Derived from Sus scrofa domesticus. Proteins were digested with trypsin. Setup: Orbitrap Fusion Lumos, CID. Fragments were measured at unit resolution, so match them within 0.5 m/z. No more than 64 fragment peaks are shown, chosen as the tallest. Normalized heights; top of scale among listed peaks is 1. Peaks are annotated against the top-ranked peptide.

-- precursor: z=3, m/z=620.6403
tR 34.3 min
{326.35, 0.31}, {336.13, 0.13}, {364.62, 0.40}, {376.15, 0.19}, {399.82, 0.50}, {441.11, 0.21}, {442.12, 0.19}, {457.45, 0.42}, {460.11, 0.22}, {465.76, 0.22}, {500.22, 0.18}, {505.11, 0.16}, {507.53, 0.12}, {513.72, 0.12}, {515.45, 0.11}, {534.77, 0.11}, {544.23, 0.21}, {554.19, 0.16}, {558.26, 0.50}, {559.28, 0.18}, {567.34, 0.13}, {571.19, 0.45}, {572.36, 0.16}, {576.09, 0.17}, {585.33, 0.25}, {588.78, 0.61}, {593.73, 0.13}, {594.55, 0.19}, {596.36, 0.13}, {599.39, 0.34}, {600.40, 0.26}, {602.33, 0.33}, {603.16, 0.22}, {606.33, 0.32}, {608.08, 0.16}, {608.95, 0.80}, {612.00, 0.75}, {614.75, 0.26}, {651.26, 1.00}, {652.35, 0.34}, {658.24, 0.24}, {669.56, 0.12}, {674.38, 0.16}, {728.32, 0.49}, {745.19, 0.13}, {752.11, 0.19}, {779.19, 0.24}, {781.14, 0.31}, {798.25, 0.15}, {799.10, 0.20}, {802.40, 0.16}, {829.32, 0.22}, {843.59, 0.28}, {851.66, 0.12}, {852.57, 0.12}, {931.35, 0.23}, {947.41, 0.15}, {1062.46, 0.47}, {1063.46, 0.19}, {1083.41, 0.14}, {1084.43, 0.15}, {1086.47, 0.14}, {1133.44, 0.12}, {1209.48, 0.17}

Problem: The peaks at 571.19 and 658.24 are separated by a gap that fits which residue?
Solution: For a gap of 87.05, the match is serine (S), with residue mass 87.03.

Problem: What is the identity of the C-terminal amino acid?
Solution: R, that is, arginine.

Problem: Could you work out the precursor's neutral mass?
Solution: The calculation (m/z − 1.00728) × 3 returns 1858.899 Da.

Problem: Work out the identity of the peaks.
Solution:
326.35,y5++
399.82,y6++
441.11,y3+
457.45,y7++
500.22,b3+
554.19,y4+
558.26,y9++
571.19,b4+
572.36,b4+ isotope
596.36,b10-H2O++
614.75,prec-H2O+++
651.26,y5+
652.35,y5+ isotope
658.24,b5+
728.32,b6-NH3+
745.19,b6+
779.19,b13++
798.25,y6+
843.59,b14++
947.41,b8+
1062.46,b9+
1063.46,b9+ isotope
1209.48,b10+

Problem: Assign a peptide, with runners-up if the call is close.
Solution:
* [+229.1629]-AQAASSSDDFPLHER: 0.99

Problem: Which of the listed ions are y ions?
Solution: y3, y4, y5, y6, y7 and y9.

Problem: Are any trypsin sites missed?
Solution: No.